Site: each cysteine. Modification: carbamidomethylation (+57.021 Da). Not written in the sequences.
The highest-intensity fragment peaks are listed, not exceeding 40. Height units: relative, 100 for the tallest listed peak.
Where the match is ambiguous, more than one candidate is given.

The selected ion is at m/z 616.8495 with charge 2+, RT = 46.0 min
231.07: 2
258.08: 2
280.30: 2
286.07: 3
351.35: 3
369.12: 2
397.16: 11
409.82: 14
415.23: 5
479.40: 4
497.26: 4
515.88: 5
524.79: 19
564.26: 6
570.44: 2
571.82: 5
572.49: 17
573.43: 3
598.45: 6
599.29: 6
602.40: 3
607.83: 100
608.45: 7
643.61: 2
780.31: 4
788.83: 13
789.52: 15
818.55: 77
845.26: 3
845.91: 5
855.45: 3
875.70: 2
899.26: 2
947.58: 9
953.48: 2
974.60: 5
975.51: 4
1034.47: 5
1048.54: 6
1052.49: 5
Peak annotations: 280.30 = y2+ +VR[Label:13C(6)], 351.35 = y3+ +A, 479.40 = y4+ +Q, 818.55 = y7+ +PLE, 409.82 = y7++, 947.58 = y8+ +E, 1048.54 = y9+ +T, 524.79 = y9++, 415.23 = b4+, 953.48 = b9+, 1052.49 = b10+ +V, 397.16 = b4-H2O+, 607.83 = p-H2O++
Candidates, best first: {"LATEPLEQAVR[Label:13C(6)]": 0.99}
Modified residues: a heavy SILAC label on R11; Formula: C47[13C]6H91N15O18; Theoretical neutral mass: 1231.6868 Da; Protein: Cysteine--tRNA ligase, cytoplasmic (Cars1, Q9ER72); Position in protein: 244-254; Observed mass: 1231.684 Da; Residues whose order the peaks leave open: L1-A2, P5-E7

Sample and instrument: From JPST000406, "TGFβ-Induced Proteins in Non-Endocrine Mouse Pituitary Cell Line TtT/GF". The sample comes from Mus musculus. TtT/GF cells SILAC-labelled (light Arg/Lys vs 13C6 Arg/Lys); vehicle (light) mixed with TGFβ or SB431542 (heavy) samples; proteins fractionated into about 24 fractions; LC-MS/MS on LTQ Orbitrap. Conditions of this sample: strain: TtT/GF; material: cultured cells; silac mix: vehicle (light) and TGFβ (heavy); fraction: fraction 4. Cleavage enzyme: trypsin. Mass spectrometer: LTQ Orbitrap. Expect fragment mass errors of up to 0.5 m/z.